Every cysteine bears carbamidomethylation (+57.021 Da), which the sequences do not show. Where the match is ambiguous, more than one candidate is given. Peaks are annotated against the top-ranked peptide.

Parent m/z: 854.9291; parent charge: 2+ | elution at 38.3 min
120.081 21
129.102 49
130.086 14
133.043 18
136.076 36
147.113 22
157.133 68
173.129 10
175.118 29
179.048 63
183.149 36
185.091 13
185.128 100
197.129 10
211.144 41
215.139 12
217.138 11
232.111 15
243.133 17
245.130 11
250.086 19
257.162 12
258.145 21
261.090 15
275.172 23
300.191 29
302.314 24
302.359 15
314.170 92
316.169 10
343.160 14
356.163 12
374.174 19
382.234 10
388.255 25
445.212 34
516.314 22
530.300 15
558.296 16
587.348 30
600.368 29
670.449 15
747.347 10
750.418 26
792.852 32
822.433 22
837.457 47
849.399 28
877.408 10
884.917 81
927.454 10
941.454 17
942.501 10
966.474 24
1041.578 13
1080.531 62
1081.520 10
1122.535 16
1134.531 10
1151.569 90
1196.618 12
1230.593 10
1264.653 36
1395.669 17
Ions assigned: 185.128: b2, 314.170: b3, 1151.569: y10, 157.133: a2, 1080.531: y9, 129.102: y1-H2O, 1264.653: y11, 136.076: immonium Y, 445.212: b4, 587.348: y5, 750.418: y6, 388.255: y3, 275.172: y2, 516.314: y4, 147.113: y1, 258.145: y2-NH3, 374.174: int(LEM), 243.133: int(LE), 558.296: b5, 261.090: int(EM), 530.300: a5, 130.086: y1-NH3, 356.163: int(LEM-H2O), 215.139: int(LE-CO), 257.162: y2-H2O, 245.130: int(ML), 217.138: int(ML-CO), 316.169: int(MLA)
Rank 1: ALEMLANESYAQIQK [0.99]
Chemical formula: C74H121N19O25S | Calculated mass: 1707.8502 Da | Precursor mass error: -3.8 ppm | Matched intensity: 53% | Bonds covered: 11 of 14 | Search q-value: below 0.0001

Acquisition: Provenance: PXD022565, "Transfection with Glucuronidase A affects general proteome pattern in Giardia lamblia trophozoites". The sample comes from Giardia duodenalis assemblage B. The study tests how stable transfection with a plasmid expressing a foreign gene (E. coli glucuronidase A, GusA, with a puromycin resistance marker) changes the whole proteome of Giardia lamblia WBC6 trophozoites. Untransfected and GusA-transfected trophozoites were compared by label-free shotgun proteomics with three biological replicates each and three repeat injections. The sample: strain: WBC6; material: trophozoites; genotype: wild type (untransfected); medium: modified TYI-S-33. Digestion enzyme: trypsin. Spectra from Q Exactive HF, fragmentation method HCD.